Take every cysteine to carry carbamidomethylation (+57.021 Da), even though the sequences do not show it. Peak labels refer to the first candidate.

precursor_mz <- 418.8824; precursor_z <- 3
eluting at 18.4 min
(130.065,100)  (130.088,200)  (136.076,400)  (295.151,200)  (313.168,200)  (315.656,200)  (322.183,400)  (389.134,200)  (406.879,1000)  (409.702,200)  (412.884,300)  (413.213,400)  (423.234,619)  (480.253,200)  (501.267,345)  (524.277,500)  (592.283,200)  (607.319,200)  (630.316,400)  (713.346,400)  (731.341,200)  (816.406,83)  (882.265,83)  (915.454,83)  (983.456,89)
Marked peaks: 322.183 y_2 +FR | 423.234 y_3 +T | 524.277 y_4 +T | 313.168 y_5^2+ +T | 501.267 b_5 | 630.316 b_6 +E | 315.656 b_6^2+ | 607.319 y_5-H2O | 713.346 b_7-H2O | 915.454 b_9-H2O | 412.884 precursor-H2O^3+ | 413.213 precursor-NH3^3+
Hits:
* KLDGSETTTFR (0.99)
Formula: C53H87N15O20
Mass error: +0.2 ppm
Intensity explained: 56%
Bonds covered: 5 of 10
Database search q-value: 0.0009
Precursor neutral mass: 1253.625 Da
Residues whose order the peaks leave open: K1-S5, F10-R11

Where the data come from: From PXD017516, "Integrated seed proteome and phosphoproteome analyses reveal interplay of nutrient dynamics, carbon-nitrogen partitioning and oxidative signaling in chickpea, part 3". This sample is of Cicer arietinum origin. Phosphoproteome study of chickpea seeds across three sequential developmental phases (nutrient synthesis, accumulation and utilization), spanning the photoheterotrophic developing seed to mature and germinating seeds. TiO2-enriched phosphopeptides from each phase were analysed in triplicate. Peptides were generated by digestion with trypsin. MS used: TripleTOF 6600.